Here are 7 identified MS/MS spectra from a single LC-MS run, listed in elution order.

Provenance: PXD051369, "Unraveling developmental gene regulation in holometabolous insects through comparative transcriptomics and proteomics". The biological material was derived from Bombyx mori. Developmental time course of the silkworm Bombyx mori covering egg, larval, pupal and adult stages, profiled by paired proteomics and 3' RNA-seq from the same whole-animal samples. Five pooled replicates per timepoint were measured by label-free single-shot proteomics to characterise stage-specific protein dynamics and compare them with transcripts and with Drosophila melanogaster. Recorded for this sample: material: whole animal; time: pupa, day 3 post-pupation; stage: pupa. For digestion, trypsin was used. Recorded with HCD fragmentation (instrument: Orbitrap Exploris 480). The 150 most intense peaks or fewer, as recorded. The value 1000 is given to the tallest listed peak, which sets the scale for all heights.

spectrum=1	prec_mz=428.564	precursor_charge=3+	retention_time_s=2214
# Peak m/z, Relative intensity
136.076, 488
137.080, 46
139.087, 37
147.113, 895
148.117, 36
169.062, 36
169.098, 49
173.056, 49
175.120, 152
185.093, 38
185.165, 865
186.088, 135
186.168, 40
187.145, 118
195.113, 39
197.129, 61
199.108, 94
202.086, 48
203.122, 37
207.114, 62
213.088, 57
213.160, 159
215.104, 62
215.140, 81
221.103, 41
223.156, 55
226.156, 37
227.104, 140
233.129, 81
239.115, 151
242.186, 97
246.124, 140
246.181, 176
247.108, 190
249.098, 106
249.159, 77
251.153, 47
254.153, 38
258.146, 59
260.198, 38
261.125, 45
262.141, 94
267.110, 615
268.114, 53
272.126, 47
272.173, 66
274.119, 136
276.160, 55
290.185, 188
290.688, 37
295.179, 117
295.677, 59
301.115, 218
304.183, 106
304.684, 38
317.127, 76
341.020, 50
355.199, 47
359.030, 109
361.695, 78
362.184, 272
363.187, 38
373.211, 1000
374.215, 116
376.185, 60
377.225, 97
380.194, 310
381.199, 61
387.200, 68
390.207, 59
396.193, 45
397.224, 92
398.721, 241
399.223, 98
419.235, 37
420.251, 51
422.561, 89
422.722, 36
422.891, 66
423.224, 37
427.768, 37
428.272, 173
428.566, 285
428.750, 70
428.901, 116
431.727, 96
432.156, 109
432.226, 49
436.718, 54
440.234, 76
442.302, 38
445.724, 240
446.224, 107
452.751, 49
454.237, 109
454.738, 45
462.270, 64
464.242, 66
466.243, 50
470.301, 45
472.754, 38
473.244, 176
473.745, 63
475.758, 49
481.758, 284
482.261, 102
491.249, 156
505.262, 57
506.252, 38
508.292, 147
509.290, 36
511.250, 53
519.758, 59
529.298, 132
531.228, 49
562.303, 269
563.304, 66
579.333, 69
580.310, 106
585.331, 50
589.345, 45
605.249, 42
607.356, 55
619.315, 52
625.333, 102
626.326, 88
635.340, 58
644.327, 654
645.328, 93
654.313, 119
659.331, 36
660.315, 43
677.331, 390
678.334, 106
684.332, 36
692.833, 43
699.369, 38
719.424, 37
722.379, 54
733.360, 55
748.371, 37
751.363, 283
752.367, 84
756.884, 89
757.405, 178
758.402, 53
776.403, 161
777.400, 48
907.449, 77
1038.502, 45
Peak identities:
mz,ion
147.113,y1 +K
246.181,y2 +V
377.225,y3 +M
562.303,y5 +GQ
677.331,y6 +D
776.403,y7 +V
452.751,y8++ +K
267.110,b2 +HE
380.194,b3 +I
508.292,b4 +K
607.356,b5 +V
304.183,b5++
722.379,b6 +D
361.695,b6++
390.207,b7++ +G
907.449,b8 +Q
454.237,b8++
1038.502,b9 +M
519.758,b9++
659.331,y6-H2O
660.315,y6-NH3
249.098,b2-H2O
362.184,b3-H2O
589.345,b5-H2O
295.179,b5-H2O++
445.724,b8-NH3++
511.250,b9-NH3++
239.115,a2
422.561,precursor-H2O+++
428.566,precursor+++
272.126,internal VDG
301.115,internal DGQ
317.127,internal GQM
432.156,internal DGQM
470.301,internal EIKV
148.117,y1 13C
268.114,b2 13C
295.677,b5-H2O++ 13C
304.684,b5++ 13C
363.187,b3-H2O 13C
381.199,b3 13C
422.891,precursor-H2O+++ 13C
423.224,precursor-H2O+++ 13C2
428.901,precursor+++ 13C
446.224,b8-NH3++ 13C
454.738,b8++ 13C
563.304,y5 13C
678.334,y6 13C
777.400,y7 13C
Leading candidate: HEIKVDGQMVK
ID confidence: 0.99
Modifications: none
Calculated mass: 1282.6704 Da
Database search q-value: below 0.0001

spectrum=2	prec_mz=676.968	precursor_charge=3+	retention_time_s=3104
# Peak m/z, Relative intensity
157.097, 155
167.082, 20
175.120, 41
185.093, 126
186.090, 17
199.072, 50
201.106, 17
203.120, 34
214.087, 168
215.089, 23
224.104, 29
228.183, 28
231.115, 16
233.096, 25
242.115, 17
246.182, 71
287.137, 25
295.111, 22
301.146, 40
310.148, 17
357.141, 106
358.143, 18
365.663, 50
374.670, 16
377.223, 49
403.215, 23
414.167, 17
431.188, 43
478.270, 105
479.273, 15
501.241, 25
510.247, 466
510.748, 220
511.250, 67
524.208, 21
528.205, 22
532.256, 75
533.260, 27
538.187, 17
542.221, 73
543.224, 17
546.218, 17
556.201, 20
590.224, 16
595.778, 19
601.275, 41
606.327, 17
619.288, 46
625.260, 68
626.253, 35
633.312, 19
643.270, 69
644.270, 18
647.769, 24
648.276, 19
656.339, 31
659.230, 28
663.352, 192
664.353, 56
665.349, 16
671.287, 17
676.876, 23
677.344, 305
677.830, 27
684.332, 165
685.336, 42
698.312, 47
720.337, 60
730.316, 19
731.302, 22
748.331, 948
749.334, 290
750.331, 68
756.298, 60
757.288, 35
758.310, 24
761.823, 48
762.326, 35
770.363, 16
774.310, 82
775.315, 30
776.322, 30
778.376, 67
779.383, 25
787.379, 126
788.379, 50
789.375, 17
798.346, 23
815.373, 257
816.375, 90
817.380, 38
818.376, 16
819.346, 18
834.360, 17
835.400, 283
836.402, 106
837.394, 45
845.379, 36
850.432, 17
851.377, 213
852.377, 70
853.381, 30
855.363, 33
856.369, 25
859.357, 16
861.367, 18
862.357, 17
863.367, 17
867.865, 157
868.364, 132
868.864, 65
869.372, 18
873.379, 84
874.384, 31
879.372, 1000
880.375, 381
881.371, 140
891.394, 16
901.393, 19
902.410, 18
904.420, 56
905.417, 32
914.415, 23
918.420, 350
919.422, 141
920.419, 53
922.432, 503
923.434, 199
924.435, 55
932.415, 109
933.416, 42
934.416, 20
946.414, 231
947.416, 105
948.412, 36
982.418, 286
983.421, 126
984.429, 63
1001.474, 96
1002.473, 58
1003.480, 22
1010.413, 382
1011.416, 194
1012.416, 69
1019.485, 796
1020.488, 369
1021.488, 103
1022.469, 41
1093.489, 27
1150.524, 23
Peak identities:
mz,ion
246.182,y2 +VK
377.223,y3 +M
478.270,y4 +T
606.327,y5 +Q
663.352,y6 +G
778.376,y7 +D
835.400,y8 +G
922.432,y9 +S
1019.485,y10 +P
510.247,y10++
1150.524,y11 +M
403.215,b3 +RVM[Oxidation]
532.256,b4 +E
619.288,b5 +S
310.148,b5++
748.331,b6 +E
374.670,b6++
879.372,b7 +M
1010.413,b8 +M
904.420,y9-H2O
1001.474,y10-H2O
501.241,y10-H2O++
601.275,b5-H2O
301.146,b5-H2O++
684.332,b6-CH4SO
730.316,b6-H2O
731.302,b6-NH3
365.663,b6-H2O++
815.373,b7-CH4SO
861.367,b7-H2O
431.188,b7-H2O++
946.414,b8-CH4SO
228.183,a2
720.337,a6
851.377,a7
982.418,a8
671.287,precursor-NH3+++
157.097,internal PS-CO
167.082,internal PS-H2O
185.093,internal PS
203.120,internal MV-CO
224.104,internal PSG-H2O
231.115,internal MV
233.096,internal TM
242.115,internal PSG
287.137,internal GQT
357.141,internal PSGD
542.221,internal PSGDGQ
358.143,internal PSGD 13C
479.273,y4 13C
510.748,y10++ 13C
511.250,y10++ 13C2
533.260,b4 13C
543.224,internal PSGDGQ 13C
664.353,y6 13C
685.336,b6-CH4SO 13C
749.334,b6 13C
750.331,b6 13C2
779.383,y7 13C
816.375,b7-CH4SO 13C
817.380,b7-CH4SO 13C2
818.376,b7-CH4SO 13C3
836.402,y8 13C
852.377,a7 13C
853.381,a7 13C2
880.375,b7 13C
881.371,b7 13C2
905.417,y9-H2O 13C
923.434,y9 13C
924.435,y9 13C2
947.416,b8-CH4SO 13C
948.412,b8-CH4SO 13C2
983.421,a8 13C
984.429,a8 13C2
1002.473,y10-H2O 13C
1003.480,y10-H2O 13C2
1011.416,b8 13C
1012.416,b8 13C2
1020.488,y10 13C
1021.488,y10 13C2
Leading candidate: RVM[Oxidation]ESEMMPSGDGQTMVK
ID confidence: 0.99
Modifications: oxidation on M3
Calculated mass: 2027.8785 Da
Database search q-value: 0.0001

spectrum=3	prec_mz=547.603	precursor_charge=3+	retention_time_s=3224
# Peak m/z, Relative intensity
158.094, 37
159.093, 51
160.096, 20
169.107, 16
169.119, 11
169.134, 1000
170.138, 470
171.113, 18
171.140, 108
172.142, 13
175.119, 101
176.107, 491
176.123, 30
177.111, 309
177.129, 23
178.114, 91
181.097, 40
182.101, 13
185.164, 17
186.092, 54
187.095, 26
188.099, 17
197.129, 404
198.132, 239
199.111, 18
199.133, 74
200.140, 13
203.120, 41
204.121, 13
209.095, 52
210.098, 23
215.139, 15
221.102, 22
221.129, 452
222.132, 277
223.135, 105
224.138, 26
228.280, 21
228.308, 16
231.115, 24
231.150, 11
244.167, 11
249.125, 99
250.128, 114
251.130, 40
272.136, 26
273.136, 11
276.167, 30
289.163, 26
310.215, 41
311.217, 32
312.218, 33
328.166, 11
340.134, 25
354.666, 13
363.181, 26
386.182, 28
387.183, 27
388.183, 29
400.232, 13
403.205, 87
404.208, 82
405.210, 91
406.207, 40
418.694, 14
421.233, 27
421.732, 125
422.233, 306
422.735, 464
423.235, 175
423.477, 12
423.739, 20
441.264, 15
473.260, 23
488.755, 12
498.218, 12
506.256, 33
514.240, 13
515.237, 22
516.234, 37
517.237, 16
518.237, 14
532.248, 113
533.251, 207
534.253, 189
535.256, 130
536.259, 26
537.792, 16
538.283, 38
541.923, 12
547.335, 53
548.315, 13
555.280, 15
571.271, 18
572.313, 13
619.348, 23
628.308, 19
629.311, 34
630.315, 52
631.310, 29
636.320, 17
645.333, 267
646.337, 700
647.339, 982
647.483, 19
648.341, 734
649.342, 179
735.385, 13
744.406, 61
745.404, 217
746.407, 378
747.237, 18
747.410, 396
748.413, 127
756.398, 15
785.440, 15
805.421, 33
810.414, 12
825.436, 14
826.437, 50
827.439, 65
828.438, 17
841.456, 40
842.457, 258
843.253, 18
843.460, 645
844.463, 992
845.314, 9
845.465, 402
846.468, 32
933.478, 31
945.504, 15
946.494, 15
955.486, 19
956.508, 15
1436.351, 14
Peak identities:
mz,ion
175.119,y1 +R
276.167,y2 +T
405.210,y3 +E
506.256,y4 +T
619.348,y5 +L
805.421,y6 +W
933.478,y7 +Q
571.271,b5
354.666,b6++ +H
418.694,b7++ +Q
158.094,y1-NH3
388.183,y3-NH3
541.923,precursor-NH3+++
159.093,W immonium
176.123,y1 13C
Leading candidate: HANTFHQWLTETR
ID confidence: 0.90
Modifications: none
Calculated mass: 1639.7855 Da
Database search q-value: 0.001

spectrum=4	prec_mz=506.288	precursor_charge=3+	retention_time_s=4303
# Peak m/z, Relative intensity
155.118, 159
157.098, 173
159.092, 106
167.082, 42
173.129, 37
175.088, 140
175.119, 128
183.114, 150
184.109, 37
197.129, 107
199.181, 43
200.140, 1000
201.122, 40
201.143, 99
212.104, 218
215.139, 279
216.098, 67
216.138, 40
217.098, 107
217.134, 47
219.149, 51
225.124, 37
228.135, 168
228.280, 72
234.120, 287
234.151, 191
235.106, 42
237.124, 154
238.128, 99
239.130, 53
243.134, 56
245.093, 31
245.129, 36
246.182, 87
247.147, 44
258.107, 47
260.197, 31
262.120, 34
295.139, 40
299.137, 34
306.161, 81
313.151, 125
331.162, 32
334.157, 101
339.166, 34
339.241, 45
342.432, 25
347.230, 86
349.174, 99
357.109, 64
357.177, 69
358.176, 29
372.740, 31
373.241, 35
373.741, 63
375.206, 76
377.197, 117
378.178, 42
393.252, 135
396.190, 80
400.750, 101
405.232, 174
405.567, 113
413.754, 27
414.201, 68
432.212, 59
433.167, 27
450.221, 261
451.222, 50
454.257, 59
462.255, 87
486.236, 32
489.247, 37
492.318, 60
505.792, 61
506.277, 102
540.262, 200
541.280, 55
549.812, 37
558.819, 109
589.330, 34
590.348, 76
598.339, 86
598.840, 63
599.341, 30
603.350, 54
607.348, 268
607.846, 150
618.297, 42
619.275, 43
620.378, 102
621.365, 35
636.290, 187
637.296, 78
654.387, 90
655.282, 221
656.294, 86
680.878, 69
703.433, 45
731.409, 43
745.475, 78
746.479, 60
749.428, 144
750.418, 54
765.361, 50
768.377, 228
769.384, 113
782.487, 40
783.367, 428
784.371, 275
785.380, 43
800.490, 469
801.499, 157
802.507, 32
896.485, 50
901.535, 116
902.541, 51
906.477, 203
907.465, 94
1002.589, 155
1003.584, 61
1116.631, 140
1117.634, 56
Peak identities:
mz,ion
260.197,y2 +IK
347.230,y3 +S
462.255,y4 +D
590.348,y5 +K
703.433,y6 +L
800.490,y7 +P
400.750,y7++
901.535,y8 +T
1002.589,y9 +T
1116.631,y10 +N
558.819,y10++
607.348,y11++ +P
405.232,y11+++
680.878,y12++ +F
454.257,y12+++
157.098,b2 +GV
782.487,y7-H2O
549.812,y10-H2O++
598.339,y11-H2O++
405.567,y11+++ 13C
598.840,y11-H2O++ 13C
599.341,y11-H2O++ 13C2
607.846,y11++ 13C
801.499,y7 13C
802.507,y7 13C2
902.541,y8 13C
1003.584,y9 13C
1117.634,y10 13C
Leading candidate: GVFPNTTPLKDSIK
ID confidence: 0.90
Modifications: none
Calculated mass: 1515.8297 Da
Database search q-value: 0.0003

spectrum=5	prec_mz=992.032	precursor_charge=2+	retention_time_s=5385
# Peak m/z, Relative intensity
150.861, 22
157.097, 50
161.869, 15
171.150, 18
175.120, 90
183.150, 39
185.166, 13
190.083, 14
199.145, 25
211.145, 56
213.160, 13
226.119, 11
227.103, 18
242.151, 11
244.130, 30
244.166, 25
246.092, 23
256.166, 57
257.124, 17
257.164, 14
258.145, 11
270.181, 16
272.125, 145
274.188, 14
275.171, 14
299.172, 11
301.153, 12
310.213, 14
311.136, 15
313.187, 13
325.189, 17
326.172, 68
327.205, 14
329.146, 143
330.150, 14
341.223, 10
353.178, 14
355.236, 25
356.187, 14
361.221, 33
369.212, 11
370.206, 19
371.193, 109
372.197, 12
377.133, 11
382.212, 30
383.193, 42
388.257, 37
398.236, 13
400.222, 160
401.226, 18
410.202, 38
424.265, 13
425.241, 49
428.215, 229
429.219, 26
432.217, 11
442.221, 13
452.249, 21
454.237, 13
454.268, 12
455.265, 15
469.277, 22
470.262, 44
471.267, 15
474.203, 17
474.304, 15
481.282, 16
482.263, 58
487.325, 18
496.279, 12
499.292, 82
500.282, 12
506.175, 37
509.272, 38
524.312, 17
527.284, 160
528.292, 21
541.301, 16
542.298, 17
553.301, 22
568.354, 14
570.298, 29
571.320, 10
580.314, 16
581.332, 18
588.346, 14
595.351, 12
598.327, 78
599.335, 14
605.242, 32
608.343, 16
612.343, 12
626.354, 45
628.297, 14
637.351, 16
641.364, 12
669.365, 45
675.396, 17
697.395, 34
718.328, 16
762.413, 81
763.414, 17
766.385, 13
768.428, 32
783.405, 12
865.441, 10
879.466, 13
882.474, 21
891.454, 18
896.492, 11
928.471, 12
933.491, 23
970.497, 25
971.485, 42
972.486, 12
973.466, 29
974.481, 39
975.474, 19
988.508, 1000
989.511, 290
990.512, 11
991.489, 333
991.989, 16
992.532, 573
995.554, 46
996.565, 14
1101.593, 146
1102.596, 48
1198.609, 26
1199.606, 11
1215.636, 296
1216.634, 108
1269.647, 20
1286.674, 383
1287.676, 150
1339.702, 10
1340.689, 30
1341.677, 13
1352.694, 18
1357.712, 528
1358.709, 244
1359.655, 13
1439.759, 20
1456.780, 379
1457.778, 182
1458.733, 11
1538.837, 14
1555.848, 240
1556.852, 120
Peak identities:
mz,ion
175.120,y1 +R
274.188,y2 +V
361.221,y3 +S
474.304,y4 +L
588.346,y5 +N
762.413,y7 +SS
891.454,y8 +E
988.508,y9 +P
1101.593,y10 +I
1215.636,y11 +N
1286.674,y12 +A
1357.712,y13 +A
1456.780,y14 +V
1555.848,y15 +V
157.097,b2 +GV
272.125,b3 +D
329.146,b4 +G
428.215,b5 +V
527.284,b6 +V
626.354,b7 +V
697.395,b8 +A
768.428,b9 +A
882.474,b10 +N
995.554,b11 +I
257.164,y2-NH3
571.320,y5-NH3
970.497,y9-H2O
971.485,y9-NH3
542.298,y10-H2O++
1198.609,y11-NH3
1269.647,y12-NH3
1339.702,y13-H2O
1340.689,y13-NH3
1439.759,y14-NH3
311.136,b4-H2O
410.202,b5-H2O
509.272,b6-H2O
608.343,b7-H2O
865.441,b10-NH3
244.130,a3
301.153,a4
400.222,a5
499.292,a6
171.150,internal VV-CO
183.150,internal IP-CO
199.145,internal VV
211.145,internal IP
227.103,internal PE
242.151,internal VAA
256.166,internal GVV
257.124,internal AAN
270.181,internal VVA
299.172,internal ANI
325.189,internal NIP
355.236,internal GVVV
371.193,internal VDGV
628.297,internal PESSNL
330.150,b4 13C
372.197,internal VDGV 13C
401.226,a5 13C
429.219,b5 13C
528.292,b6 13C
763.414,y7 13C
972.486,y9-NH3 13C
989.511,y9 13C
990.512,y9 13C2
996.565,b11 13C
1102.596,y10 13C
1199.606,y11-NH3 13C
1216.634,y11 13C
1287.676,y12 13C
1358.709,y13 13C
1457.778,y14 13C
1556.852,y15 13C
Leading candidate: GVDGVVVAANIPESSNLSVR
ID confidence: 0.99
Modifications: none
Calculated mass: 1982.0433 Da
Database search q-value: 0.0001
Organism: Bombyx mori

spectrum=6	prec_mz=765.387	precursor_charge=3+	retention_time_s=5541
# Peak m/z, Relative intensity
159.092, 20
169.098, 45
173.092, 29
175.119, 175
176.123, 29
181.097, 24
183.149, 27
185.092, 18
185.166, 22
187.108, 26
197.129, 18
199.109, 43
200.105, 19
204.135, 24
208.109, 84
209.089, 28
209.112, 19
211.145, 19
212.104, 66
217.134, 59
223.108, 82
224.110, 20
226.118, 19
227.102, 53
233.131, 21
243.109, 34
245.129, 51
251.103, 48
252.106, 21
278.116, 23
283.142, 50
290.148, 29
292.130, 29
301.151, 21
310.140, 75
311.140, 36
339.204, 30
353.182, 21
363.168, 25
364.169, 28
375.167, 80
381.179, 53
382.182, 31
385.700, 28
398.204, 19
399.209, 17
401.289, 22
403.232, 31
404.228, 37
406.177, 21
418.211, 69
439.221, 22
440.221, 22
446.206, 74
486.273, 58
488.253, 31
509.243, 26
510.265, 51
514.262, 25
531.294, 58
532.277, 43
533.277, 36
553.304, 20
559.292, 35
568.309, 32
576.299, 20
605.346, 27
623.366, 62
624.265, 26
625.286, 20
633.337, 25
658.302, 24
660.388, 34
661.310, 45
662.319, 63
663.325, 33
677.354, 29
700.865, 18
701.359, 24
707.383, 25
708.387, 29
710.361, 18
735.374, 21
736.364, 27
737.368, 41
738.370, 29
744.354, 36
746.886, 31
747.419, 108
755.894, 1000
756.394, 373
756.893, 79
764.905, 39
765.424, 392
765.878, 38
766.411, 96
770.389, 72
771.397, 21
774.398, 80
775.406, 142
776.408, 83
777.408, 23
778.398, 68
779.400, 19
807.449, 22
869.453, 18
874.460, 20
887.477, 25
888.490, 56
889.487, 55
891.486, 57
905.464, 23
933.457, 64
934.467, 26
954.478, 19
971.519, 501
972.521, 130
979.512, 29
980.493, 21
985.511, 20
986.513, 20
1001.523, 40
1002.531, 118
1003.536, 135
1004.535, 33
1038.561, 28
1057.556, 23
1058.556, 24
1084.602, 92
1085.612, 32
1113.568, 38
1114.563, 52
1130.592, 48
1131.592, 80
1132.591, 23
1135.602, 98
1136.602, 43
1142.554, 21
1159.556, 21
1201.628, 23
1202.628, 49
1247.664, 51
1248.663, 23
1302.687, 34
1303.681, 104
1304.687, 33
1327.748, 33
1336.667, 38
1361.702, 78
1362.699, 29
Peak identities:
mz,ion
576.299,y6
677.354,y7 +T
778.398,y8 +T
891.486,y9 +I
1038.561,y10 +F
1135.602,y11 +P
568.309,y11++
1361.702,y13 +PE
510.265,b5
623.366,b6 +L
770.389,b7 +M[Oxidation]
385.700,b7++
933.457,b8 +Y
1159.556,b10 +PE
874.460,y9-NH3
605.346,b6-H2O
869.453,b8-CH4SO
905.464,a8
771.397,b7 13C
779.400,y8 13C
934.467,b8 13C
1136.602,y11 13C
1362.699,y13 13C
Leading candidate: HTTGILM[Oxidation]YPEPFITTTAAGEK
ID confidence: 0.90
Modifications: oxidation on M7
Calculated mass: 2293.1300 Da
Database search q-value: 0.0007
Organism: Bombyx mori

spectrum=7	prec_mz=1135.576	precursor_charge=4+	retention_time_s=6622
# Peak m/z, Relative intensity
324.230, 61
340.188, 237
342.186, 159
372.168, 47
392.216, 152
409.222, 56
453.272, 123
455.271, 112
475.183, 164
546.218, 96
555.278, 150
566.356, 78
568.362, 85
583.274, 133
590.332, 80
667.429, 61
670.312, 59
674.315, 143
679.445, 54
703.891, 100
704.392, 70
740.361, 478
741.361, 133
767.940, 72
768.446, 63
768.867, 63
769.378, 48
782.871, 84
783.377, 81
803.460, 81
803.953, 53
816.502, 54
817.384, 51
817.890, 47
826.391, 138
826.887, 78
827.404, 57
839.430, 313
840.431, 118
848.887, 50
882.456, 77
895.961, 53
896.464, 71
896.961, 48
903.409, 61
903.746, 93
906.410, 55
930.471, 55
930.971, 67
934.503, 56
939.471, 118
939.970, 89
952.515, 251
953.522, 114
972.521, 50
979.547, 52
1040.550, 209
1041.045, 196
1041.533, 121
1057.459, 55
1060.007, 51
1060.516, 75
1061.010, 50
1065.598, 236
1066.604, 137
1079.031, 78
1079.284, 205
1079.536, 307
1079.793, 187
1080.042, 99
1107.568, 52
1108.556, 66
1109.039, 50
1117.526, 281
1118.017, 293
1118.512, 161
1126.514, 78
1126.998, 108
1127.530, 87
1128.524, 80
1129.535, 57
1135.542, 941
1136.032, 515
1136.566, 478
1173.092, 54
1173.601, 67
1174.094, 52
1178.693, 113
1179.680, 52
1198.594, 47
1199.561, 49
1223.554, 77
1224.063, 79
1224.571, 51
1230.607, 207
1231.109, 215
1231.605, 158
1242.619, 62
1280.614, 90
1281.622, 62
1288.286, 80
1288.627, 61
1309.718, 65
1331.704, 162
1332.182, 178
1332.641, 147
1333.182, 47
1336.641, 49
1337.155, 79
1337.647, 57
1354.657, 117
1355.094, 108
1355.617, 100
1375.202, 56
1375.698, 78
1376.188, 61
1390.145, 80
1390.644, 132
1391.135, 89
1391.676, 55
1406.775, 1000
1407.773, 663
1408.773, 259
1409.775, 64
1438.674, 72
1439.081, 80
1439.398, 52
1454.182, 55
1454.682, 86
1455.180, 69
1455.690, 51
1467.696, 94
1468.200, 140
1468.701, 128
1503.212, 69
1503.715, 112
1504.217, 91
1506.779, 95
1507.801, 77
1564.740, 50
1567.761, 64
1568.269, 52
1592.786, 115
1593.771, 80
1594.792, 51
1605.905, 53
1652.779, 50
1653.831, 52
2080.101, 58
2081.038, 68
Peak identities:
mz,ion
392.216,y4
555.278,y5 +Y
740.361,y7 +GQ
839.430,y8 +V
952.515,y9 +L
1065.598,y10 +L
1178.693,y11 +I
1309.718,y12 +M
1406.775,y13 +P
703.891,y13++
767.940,y14++ +K
1605.905,y15 +A
803.460,y15++
934.503,y17++ +FD
2080.101,y19 +PD
1040.550,y19++
1375.202,y25++
1079.031,y37++++
324.230,b3 +LLP
566.356,b5 +LE
679.445,b6 +L
816.502,b7 +H
1506.779,b12
1653.831,b13 +F
895.961,b14++ +H
939.471,b15++ +S
1173.092,b19++
1230.607,b20++ +D
1336.641,b22++ +PD
1467.696,b24++ +FD
1503.212,b25++ +A
930.471,b15-H2O++
340.188,internal PLE
342.186,internal PMI
372.168,internal FHS
453.272,internal LPLE
455.271,internal PMIL
475.183,internal DPDF
546.218,internal PDFDA
583.274,internal PQLED
590.332,internal PLELH
674.315,internal PDFDAK
704.392,y13++ 13C
741.361,y7 13C
768.446,y14++ 13C
840.431,y8 13C
896.464,b14++ 13C
896.961,b14++ 13C2
930.971,b15-H2O++ 13C
939.970,b15++ 13C
953.522,y9 13C
1041.045,y19++ 13C
1066.604,y10 13C
1079.284,y37++++ 13C
1079.536,y37++++ 13C2
1079.793,y37++++ 13C3
1173.601,b19++ 13C
1174.094,b19++ 13C2
1231.109,b20++ 13C
1231.605,b20++ 13C2
1375.698,y25++ 13C
1376.188,y25++ 13C2
1407.773,y13 13C
1408.773,y13 13C2
1409.775,y13 13C3
1468.200,b24++ 13C
1468.701,b24++ 13C2
1503.715,b25++ 13C
1504.217,b25++ 13C2
Leading candidate: LLPLELHYQFHDFHSPQLEDPDFDAKPMILLVGQYSTGK
ID confidence: 0.99
Modifications: none
Calculated mass: 4538.2621 Da
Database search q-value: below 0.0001